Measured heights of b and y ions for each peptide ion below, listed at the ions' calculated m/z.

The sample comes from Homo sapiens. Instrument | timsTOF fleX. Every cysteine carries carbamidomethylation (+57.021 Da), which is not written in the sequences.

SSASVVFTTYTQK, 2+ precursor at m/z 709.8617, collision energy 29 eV
432.209	100	b(5)
531.277	59	b(6)
640.330	12	y(5)
741.378	66	y(6)
888.446	55	y(7)
987.515	50	y(8)
1086.583	32	y(9)

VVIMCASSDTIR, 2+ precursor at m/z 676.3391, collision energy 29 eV
288.203	40	y(2)
312.228	100	b(3)
389.251	45	y(3)
443.269	34	b(4)
504.278	38	y(4)
591.310	56	y(5)
603.299	56	b(5)
674.336	5	b(6)
678.342	52	y(6)
749.379	93	y(7)
761.368	25	b(7)
909.409	69	y(8)
963.427	15	b(9)
1040.450	40	y(9)
1153.534	47	y(10)
1252.602	11	y(11)

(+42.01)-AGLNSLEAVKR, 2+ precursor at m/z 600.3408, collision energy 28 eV
284.160	21	b(3)
303.214	16	y(2)
398.203	13	b(4)
402.282	11	y(3)
473.319	31	y(4)
485.235	22	b(5)
598.320	14	b(6)
602.362	50	y(5)
715.446	40	y(6)
727.362	9	b(7)
798.399	12	b(8)
802.478	68	y(7)
897.468	5	b(9)
916.521	100	y(8)
1025.563	3	b(10)
1029.605	2	y(9)
1086.627	7	y(10)

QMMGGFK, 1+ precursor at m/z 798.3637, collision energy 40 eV
408.224	68	y(4)
505.190	80	b(5)
539.265	81	y(5)
652.258	65	b(6)
670.305	100	y(6)

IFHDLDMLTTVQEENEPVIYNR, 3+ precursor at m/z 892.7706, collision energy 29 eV
289.162	52	y(2)
452.225	72	y(3)
513.246	48	b(4)
543.768	66	b(9) 2+
565.309	65	y(4)
626.330	32	b(5)
631.804	51	y(10) 2+
643.826	100	b(11) 2+
664.378	51	y(5)
695.833	44	y(11) 2+
707.855	88	b(12) 2+
761.430	57	y(6)
772.377	38	b(13) 2+
836.898	60	b(14) 2+
846.415	63	y(14) 2+
872.397	58	b(7)
890.473	27	y(7)
893.919	58	b(15) 2+
958.441	70	b(16) 2+
985.481	48	b(8)
1004.516	44	y(8)
1056.501	42	b(18) 2+
1086.529	19	b(9)
1113.043	60	b(19) 2+
1133.559	36	y(9)
1187.577	40	b(10)
1194.575	41	b(20) 2+
1262.601	37	y(10)
1390.660	47	y(11)

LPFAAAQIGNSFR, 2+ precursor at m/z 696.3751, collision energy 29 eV
322.187	19	y(2)
358.213	53	b(3)
409.219	60	y(3)
429.250	37	b(4)
500.287	40	b(5)
523.262	46	y(4)
571.324	50	b(6)
580.284	97	y(5)
693.368	89	y(6)
699.382	40	b(7)
812.466	57	b(8)
821.426	100	y(7)
892.464	87	y(8)
963.501	89	y(9)
983.531	27	b(10)
1034.538	79	y(10)
1181.606	49	y(11)
1278.659	34	y(12)

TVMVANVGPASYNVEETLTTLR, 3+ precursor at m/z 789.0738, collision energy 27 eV
332.164	68	b(3)
389.251	16	y(3)
431.232	54	b(4)
490.298	100	y(4)
502.269	43	b(5)
616.312	66	b(6)
715.381	21	b(7)
772.402	8	b(8)
797.410	46	y(14) 2+
825.920	50	y(15) 2+
833.473	36	y(7)
962.515	45	y(8)
967.995	44	y(18) 2+
1027.524	33	b(11)
1061.584	34	y(9)
1083.049	47	y(20) 2+
1175.627	44	y(10)